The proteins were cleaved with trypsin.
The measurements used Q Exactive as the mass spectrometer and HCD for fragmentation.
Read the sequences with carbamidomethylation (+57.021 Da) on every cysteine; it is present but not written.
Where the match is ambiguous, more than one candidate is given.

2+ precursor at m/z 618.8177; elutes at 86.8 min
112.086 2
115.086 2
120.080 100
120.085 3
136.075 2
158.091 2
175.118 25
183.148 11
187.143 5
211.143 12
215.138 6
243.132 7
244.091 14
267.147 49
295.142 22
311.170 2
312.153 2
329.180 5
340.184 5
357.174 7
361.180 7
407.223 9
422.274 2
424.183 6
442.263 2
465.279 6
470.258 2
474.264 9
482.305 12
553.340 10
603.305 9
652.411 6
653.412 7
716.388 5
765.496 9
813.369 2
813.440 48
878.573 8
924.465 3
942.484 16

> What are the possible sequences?
1) FFEPLEIADR (confidence 99%)

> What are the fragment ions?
[(112.086, "Imm-R-NH3"), (120.080, "Imm-F"), (158.091, "y1-NH3"), (175.118, "y1"), (183.148, "int PL-CO"), (211.143, "int PL"), (215.138, "int LE-CO"), (243.132, "int LE"), (267.147, "a2"), (295.142, "b2"), (340.184, "int EPL"), (361.180, "y3"), (407.223, "y7²⁺"), (424.183, "b3"), (474.264, "y4"), (603.305, "y5"), (716.388, "y6"), (813.440, "y7"), (924.465, "y8-H2O"), (942.484, "y8")]
Another precursor seems to contribute: GDAIILVAPPLR [z=2] - b3 244.091, b4 357.174, b5 470.258, y4 482.305, y5 553.340, y6 652.411, y7 765.496, y8 878.573